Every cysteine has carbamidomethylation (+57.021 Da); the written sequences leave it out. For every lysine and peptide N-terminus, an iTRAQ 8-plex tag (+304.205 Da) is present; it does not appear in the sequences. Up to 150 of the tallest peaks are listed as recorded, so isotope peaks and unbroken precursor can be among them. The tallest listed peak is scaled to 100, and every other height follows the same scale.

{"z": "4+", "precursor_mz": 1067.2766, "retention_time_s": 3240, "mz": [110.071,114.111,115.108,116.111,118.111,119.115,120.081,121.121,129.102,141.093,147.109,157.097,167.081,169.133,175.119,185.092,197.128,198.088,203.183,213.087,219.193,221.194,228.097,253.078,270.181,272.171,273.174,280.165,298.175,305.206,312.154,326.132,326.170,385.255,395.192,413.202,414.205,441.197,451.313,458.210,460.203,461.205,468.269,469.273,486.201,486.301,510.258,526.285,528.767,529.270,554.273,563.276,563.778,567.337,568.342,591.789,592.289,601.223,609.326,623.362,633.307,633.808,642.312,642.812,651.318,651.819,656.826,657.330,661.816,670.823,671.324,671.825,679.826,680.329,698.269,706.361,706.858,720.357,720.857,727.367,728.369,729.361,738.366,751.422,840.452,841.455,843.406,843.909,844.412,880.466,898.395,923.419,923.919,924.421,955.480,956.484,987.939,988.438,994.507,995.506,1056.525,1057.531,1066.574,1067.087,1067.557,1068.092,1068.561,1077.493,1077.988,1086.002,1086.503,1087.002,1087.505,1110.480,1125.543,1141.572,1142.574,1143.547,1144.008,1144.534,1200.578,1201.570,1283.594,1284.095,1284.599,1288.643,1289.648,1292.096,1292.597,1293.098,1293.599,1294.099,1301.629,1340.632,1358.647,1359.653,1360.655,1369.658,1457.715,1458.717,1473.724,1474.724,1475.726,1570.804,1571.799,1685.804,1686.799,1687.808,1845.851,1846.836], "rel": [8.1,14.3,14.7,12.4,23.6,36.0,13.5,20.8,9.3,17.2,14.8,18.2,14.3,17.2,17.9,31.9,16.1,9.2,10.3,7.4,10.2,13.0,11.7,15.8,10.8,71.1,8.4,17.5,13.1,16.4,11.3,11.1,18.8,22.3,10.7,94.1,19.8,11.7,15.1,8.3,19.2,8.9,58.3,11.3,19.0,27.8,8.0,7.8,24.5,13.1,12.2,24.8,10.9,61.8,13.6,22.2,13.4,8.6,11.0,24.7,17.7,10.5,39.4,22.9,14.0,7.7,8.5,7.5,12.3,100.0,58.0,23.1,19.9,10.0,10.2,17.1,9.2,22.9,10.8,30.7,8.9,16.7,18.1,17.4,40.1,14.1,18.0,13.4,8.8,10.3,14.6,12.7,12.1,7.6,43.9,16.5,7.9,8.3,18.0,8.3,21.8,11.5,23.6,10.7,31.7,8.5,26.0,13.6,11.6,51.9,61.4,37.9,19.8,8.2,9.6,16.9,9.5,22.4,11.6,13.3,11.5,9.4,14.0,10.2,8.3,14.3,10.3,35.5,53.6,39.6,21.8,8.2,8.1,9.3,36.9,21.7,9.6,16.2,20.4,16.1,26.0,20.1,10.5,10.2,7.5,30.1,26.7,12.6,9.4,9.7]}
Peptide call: YVCIDTSGTGVLLPSIDPVECPDGQFFNEQHTLPR
ID confidence: 0.99
Molecular formula: C181[13C]7H289N48[15N]O60S2 | Calculated monoisotopic mass: 4265.0716 Da | Share of listed intensity explained: 65% | Cleavages seen: 28 of 34 | Protein match: Peritrophin-44-like protein (C7M84_008577, A0A3R7P1R8) | Location: 46-80 | Specificity: one end was not made by the enzyme | Residues whose order the peaks leave open: P14-D17, P18-V19, P22-D23, G24-Q25
Fragment assignments:
413.202	int. PSID
272.171	y2
567.337	b2
1086.503	y18²⁺ M+1
468.269	b1
1292.597	y22²⁺ M+1
1086.002	y18²⁺
955.480	b5
840.452	b4
1293.098	y22²⁺ M+2
1087.002	y18²⁺ M+2
1358.647	b10
119.115	reporter ion
1292.096	y22²⁺
185.092	int. PS
727.367	b3
1685.804	y14
486.301	y4
1686.799	y14 M+1
1473.724	y12
623.362	y5
118.111	reporter ion
1143.547	b7
385.255	y3
1056.525	b6
1293.599	y22²⁺ M+3
1359.653	b10 M+1
121.121	reporter ion
1457.715	b11
1474.724	y12 M+1
414.205	int. PSID M+1
1087.505	y18²⁺ M+3
486.201	int. PVEC
326.170	int. IDP
157.097	int. GV
843.406	y14²⁺
994.507	y8
175.119	y1
280.165	int. LPS-H2O
751.422	y6
169.133	int. PV-CO
1141.572	y9
956.484	b5 M+1
1458.717	b11 M+1
197.128	int. PV
115.108	reporter ion
1288.643	y10
114.111	reporter ion
167.081	int. PS-H2O
841.455	b4 M+1
1283.594	y22-NH3²⁺
568.342	b2 M+1
1077.493	y18-NH3²⁺
843.909	y14²⁺ M+1
298.175	int. LPS
923.419	y15²⁺
1687.808	y14 M+2
116.111	reporter ion
923.919	y15²⁺ M+1
441.197	int. DPVE
1077.988	y18-NH3²⁺ M+1
1057.531	b6 M+1
1200.578	b8
312.154	int. DPV
469.273	b1 M+1
609.326	int. PSIDPV
270.181	int. GVL
1475.726	y12 M+2
880.466	y7
1289.648	y10 M+1
1284.095	y22-NH3²⁺ M+1
1570.804	b12
1360.655	b10 M+2
1125.543	b7-H2O
1142.574	y9 M+1
1845.851	y15
1340.632	b10-H2O
129.102	int. GV-CO
728.369	b3 M+1
844.412	y14²⁺ M+2
273.174	y2 M+1
1284.599	y22-NH3²⁺ M+2
995.506	y8 M+1
988.438	y16²⁺ M+1
110.071	imm. H
1301.629	b9
510.258	int. PSIDP
987.939	y16²⁺
924.421	y15²⁺ M+2
1571.799	b12 M+1
213.087	int. DP

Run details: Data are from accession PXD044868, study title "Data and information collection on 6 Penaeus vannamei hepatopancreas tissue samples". This one is from Penaeus vannamei. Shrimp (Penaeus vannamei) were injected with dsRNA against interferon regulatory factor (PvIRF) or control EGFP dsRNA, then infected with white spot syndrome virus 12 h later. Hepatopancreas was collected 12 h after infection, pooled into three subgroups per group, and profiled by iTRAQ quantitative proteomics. Conditions of this sample: material: hepatopancreas; treatment: white spot syndrome virus infection; time: 12 h post infection. Enzyme: trypsin. For these measurements the instrument was Q Exactive HF.